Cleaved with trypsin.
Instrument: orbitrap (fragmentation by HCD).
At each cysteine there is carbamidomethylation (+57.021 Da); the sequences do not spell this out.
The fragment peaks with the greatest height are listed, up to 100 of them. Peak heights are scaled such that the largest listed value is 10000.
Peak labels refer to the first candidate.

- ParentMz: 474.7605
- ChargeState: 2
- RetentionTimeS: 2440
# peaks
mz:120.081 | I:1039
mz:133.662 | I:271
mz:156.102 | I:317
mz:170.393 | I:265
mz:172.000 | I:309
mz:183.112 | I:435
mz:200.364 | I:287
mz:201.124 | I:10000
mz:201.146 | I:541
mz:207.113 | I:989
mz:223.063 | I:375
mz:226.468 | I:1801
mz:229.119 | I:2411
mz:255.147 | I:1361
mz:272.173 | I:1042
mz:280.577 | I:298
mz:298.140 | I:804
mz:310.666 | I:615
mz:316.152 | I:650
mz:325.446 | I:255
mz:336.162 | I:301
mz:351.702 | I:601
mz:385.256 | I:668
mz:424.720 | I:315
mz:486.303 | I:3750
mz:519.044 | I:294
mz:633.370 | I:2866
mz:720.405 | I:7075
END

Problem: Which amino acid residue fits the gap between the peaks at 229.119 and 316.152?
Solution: Observed difference: 87.033. Matching residue: serine (S). Residue mass: 87.032.

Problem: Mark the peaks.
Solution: imm(F) = 120.081; a2 = 201.124; b2 = 229.119; y2-NH3 = 255.147; y2 = 272.173; b3-H2O = 298.140; b3 = 316.152; y6-H2O^2 = 351.702; y3 = 385.256; y4 = 486.303; y5 = 633.370; y6 = 720.405

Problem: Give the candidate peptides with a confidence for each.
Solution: {"DLSFTLPR": 0.99}

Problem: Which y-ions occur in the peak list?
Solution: y2, y3, y4, y5 and y6.